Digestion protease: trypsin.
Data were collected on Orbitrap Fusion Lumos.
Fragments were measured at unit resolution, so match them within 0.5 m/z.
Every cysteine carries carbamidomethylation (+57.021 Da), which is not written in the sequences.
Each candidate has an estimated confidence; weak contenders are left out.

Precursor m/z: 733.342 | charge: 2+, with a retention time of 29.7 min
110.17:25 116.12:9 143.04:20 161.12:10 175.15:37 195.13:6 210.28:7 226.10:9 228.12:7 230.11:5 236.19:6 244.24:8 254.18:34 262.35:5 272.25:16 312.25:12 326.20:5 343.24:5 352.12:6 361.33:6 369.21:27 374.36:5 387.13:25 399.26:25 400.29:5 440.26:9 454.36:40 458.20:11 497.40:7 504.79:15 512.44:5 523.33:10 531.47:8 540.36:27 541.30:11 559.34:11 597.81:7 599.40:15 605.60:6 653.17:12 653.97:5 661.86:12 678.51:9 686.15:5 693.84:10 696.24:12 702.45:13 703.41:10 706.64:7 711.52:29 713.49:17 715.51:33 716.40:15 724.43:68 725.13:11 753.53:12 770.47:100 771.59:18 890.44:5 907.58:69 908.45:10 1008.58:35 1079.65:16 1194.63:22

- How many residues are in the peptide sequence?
  The peptide has 13 residues.

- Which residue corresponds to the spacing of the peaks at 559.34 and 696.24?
  gap=136.90; residue=histidine (H); residue mass=137.06

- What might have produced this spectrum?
  [Acetyl]-TQDATHGNSLSHR
ID confidence: fairly high, 85%
Could also be: other - very low, 15%

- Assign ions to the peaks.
  y1 (175.15) | y2 (312.25) | y3 (399.26) | y4 (512.44) | y5 (599.40) | y6 (713.49) | y7 (770.47) | y8 (907.58) | y8^2 (454.36) | y9 (1008.58) | y9^2 (504.79) | y10 (1079.65) | y10^2 (540.36) | y11 (1194.63) | y11^2 (597.81) | y12^2 (661.86) | b2 (272.25) | b3 (387.13) | b4 (458.20) | b5 (559.34) | b6 (696.24) | y8-NH3 (890.44) | b2-H2O (254.18) | b3-H2O (369.21) | b4-H2O (440.26) | a1 (116.12) | a2 (244.24) | precursor-H2O^2 (724.43) | Imm-H (110.17) | y3 isotope (400.29) | y7 isotope (771.59) | y8 isotope (908.45)

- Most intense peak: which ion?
  The m/z 770.47 peak is y7, meaning the last 7 residues (GNSLSHR), charge 1+.

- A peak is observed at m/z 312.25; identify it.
  The ion observed at m/z 312.25 is y2. It represents the last 2 residues (HR), charge 1+.